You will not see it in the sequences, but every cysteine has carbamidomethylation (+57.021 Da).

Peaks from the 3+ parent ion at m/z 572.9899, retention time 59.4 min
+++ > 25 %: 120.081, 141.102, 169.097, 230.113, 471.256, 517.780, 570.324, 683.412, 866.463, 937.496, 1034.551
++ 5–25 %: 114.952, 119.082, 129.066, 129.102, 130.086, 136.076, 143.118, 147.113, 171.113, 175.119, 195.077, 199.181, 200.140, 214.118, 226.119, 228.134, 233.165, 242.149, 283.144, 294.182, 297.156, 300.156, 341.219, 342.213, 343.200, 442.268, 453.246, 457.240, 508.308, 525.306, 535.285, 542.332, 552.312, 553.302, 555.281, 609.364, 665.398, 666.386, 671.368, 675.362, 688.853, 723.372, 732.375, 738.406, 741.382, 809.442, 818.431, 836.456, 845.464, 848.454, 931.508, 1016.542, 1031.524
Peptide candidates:
* TQIQVLPAGAETTLFK (0.99)
Elemental formula: C78H129N19O24
Calculated mass: 1715.9458 Da
Share of listed intensity explained: 76%
Precursor neutral mass: 1715.948 Da
Order not shown by the fragments: T1-Q2, T13-L14
Labelled peaks: {"y1 +K": 147.113, "y2 +F": 294.182, "y4 +TL": 508.308, "y5 +T": 609.364, "y6 +E": 738.406, "y7 +A": 809.442, "y8 +G": 866.463, "y9 +A": 937.496, "y10 +P": 1034.551, "y10++": 517.780, "b2 +TQ": 230.113, "b3 +I": 343.200, "b4 +Q": 471.256, "b5 +V": 570.324, "b6 +L": 683.412, "y1-H2O": 129.102, "y1-NH3": 130.086, "y8-H2O": 848.454, "y10-H2O": 1016.542, "b4-H2O": 453.246, "b5-H2O": 552.312, "b5-NH3": 553.302, "b6-H2O": 665.398, "b6-NH3": 666.386, "a5": 542.332, "int(AG)": 129.066, "int(PA-CO)": 141.102, "int(PA)": 169.097, "int(QV-CO)": 200.140, "int(PAG)": 226.119, "int(QV)": 228.134, "int(QI)": 242.149, "int(PAGA)": 297.156, "int(IQV)": 341.219, "F immonium": 120.081}

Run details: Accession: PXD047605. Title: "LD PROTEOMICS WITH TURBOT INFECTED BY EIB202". The sample was taken from Scophthalmus maximus. Recorded for this sample: material: liver lipid droplets; time: 48 hours post-injection; treatment: PBS injection (control). Digestion: trypsin. Peptides were fragmented with HCD and the spectra were recorded on Q Exactive HF.